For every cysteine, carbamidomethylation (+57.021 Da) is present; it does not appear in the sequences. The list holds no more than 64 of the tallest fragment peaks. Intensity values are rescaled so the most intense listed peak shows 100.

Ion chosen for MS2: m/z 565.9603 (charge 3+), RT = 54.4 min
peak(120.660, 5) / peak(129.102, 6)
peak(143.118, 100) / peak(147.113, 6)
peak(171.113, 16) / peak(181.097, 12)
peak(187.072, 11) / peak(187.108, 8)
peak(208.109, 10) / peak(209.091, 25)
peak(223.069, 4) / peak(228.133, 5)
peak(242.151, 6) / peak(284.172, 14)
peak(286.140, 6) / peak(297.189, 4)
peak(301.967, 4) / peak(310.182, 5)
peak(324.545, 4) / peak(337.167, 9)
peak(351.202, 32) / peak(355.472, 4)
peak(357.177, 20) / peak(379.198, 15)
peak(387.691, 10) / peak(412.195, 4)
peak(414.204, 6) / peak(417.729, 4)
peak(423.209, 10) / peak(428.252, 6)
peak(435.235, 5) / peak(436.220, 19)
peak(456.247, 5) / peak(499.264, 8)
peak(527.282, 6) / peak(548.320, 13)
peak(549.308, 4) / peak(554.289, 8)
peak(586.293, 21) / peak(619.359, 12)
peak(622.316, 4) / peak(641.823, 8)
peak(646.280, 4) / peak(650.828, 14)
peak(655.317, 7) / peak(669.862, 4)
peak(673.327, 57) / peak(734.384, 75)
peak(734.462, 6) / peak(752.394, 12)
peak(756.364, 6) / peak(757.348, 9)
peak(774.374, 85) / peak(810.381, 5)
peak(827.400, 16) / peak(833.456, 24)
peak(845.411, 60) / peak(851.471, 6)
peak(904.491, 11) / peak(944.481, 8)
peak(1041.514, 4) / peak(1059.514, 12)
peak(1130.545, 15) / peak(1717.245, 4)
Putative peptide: QPGIGIADVATSSTNHK, probability 99%
PTMs: none | Chemical formula: C71H118N22O26 | Bond coverage: 12 of 16 | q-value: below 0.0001 | Observed mass: 1694.859 Da | Order not shown by the fragments: Q1-I4, T14-N15
Peak annotations:
  147.113 y1
  284.172 y2
  499.264 y4
  586.293 y5
  673.327 y6
  337.167 y6 2+
  774.374 y7
  387.691 y7 2+
  845.411 y8
  423.209 y8 2+
  944.481 y9
  1059.514 y10
  1130.545 y11
  622.316 y12 2+
  650.828 y13 2+
  752.394 b8
  129.102 y1-H2O
  655.317 y6-H2O
  756.364 y7-H2O
  757.348 y7-NH3
  827.400 y8-H2O
  414.204 y8-H2O 2+
  641.823 y13-H2O 2+
  208.109 b2-H2O
  209.091 b2-NH3
  379.198 b4-NH3
  435.235 b5-H2O
  436.220 b5-NH3
  548.320 b6-H2O
  549.308 b6-NH3
  619.359 b7-H2O
  734.384 b8-H2O
  833.456 b9-H2O
  904.491 b10-H2O
  143.118 int. GI-CO
  171.113 int. GI
  187.072 int. AD
  228.133 int. GIG
  242.151 int. GIA
  286.140 int. ADV
  357.177 int. GIAD

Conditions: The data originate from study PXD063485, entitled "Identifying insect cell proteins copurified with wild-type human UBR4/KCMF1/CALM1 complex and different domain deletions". Sample organism: Trichoplusia ni. Sample details: strain: High Five cells; material: purified recombinant human UBR4/KCMF1/CALM1 complex with copurified insect proteins; extract: HisTrap affinity and size-exclusion purification. The protease used was trypsin. Precursors were fragmented using HCD; instrument: Orbitrap Exploris 480.